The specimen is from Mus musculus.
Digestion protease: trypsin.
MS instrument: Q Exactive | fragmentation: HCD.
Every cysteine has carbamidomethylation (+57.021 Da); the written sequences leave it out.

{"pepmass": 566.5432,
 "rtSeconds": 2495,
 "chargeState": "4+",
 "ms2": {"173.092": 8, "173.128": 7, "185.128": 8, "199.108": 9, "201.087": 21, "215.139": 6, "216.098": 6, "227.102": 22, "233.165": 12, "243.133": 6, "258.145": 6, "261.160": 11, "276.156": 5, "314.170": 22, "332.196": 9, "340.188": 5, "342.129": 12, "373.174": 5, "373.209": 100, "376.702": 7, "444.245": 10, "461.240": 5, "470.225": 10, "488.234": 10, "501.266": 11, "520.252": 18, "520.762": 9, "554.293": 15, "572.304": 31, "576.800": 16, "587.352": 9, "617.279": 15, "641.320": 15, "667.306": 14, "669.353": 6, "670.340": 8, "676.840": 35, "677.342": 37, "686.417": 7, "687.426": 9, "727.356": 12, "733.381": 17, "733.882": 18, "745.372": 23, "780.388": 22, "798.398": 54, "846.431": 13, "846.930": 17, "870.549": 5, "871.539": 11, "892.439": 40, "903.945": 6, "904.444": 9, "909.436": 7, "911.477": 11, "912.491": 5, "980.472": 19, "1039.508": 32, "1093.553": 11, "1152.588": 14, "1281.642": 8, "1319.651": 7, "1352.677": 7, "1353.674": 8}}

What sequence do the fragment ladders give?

In neutral form, the 4+ precursor at m/z 566.5432 has a mass of 2262.144 Da.

y ions read from the C-terminal end; the starting point is water plus a proton (19.018):
y2 276.156: +257.138 = possibly E + K, or R + T (order not shown)
y3 373.209: +97.053 = P
y4 488.234: +115.025 = D
y5 617.279: +129.045 = E
y6 745.372: +128.093 = K
y7 892.439: +147.067 = F
y8 1039.508: +147.069 = F
y9 1152.588: +113.080 = L/I
y10 1281.642: +129.054 = E
y11 1352.677: +71.035 = A
Last y ion to whole peptide (MH+): 910.47 = a stretch that the mass alone does not identify

b ladder (N-terminus first), start = proton (1.007):
b ion 216.098: +215.091 = possibly N + T, or Q + S (order not shown)
b ion 572.304: +356.206 = a stretch that the mass alone does not identify
b ion 669.353: +97.049 = P
b ion 798.398: +129.045 = E
b ion 911.477: +113.079 = L/I

Sequence with mass gaps: <gap 215.091><gap 356.206>PELAELFFKEDP<gap 257.138>. Mass does not tell L from I, so L stands for either.

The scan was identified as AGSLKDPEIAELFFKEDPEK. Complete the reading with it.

AGS accounts for the 215.091 gap (calc. 215.091).
LKD accounts for the 356.206 gap (calc. 356.206).
EK accounts for the 257.138 gap (calc. 257.138).
The whole peptide comes to 2262.142 Da, against 2262.144 measured.

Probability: 99%
Peak annotations: 373.21 = y(3), 798.40 = b(8), 892.44 = y(7), 677.34 = y(11) 2+ isotope, 676.84 = y(11) 2+, 1039.51 = y(8), 572.30 = b(6), 745.37 = y(6), 314.17 = int(EIA), 227.10 = int(PE), 780.39 = b(8)-H2O, 201.09 = int(AE), 733.88 = y(12) 2+ isotope, 733.38 = y(12) 2+, 846.93 = y(14) 2+ isotope, 576.80 = y(9) 2+, 554.29 = b(6)-H2O, 641.32 = y(10) 2+, 617.28 = y(5), 1152.59 = y(9), 846.43 = y(14) 2+, 233.17 = int(LF-CO), 727.36 = y(6)-H2O, 342.13 = int(DPE), 1093.55 = b(11)-H2O, 911.48 = b(9), 261.16 = int(LF), 444.25 = int(SLKD), 488.23 = y(4), 470.23 = y(4)-H2O, 199.11 = int(PE-CO), 904.44 = y(15) 2+ isotope, 185.13 = int(IA), 1281.64 = y(10), 1353.67 = y(11) isotope, 173.09 = int(AE-CO), 1352.68 = y(11), 903.95 = y(15) 2+, 258.15 = y(2)-H2O, 216.10 = b(3), 243.13 = int(EI), 669.35 = b(7), 215.14 = int(EI-CO), 276.16 = y(2), 340.19 = int(PEI), 373.17 = int(KED), 461.24 = int(AELF)